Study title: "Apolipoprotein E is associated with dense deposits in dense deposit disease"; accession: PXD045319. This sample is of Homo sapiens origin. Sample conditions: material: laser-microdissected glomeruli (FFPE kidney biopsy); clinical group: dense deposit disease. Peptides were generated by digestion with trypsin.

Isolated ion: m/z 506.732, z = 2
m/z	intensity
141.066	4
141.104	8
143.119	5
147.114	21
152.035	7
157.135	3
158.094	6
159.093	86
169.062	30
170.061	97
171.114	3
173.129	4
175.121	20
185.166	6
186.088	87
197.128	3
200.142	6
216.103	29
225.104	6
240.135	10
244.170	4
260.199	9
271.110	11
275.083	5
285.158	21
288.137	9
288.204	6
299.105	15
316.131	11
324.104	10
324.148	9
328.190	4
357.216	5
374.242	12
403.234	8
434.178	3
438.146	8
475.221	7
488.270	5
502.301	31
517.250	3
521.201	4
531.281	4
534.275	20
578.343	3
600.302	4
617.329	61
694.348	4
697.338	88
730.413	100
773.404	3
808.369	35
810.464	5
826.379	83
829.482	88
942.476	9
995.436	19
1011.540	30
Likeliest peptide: WEYC(+57.02)NLK
Match probability: 0.99
Alternative assignments: none close
PTMs: carbamidomethylation on C4; Elemental formula: C46H65N11O13S; Theoretical neutral mass: 1011.4484 Da; Explained intensity: 33%; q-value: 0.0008; From protein: Plasminogen (PLG, P00747); Location: 446-452; Taxon: Homo sapiens; Precursor neutral mass: 1011.449 Da; Residues whose order the peaks leave open: none
Labelled peaks: 147.114 [y(1)], 260.199 [y(2)], 374.242 [y(3)], 534.275 [y(4)], 697.338 [y(5)], 826.379 [y(6)], 316.131 [b(2)], 357.216 [y(3)-NH3], 517.250 [y(4)-NH3], 808.369 [y(6)-H2O], 288.137 [a(2)], 438.146 [internal YC(+57.02)N], 159.093 [W immonium]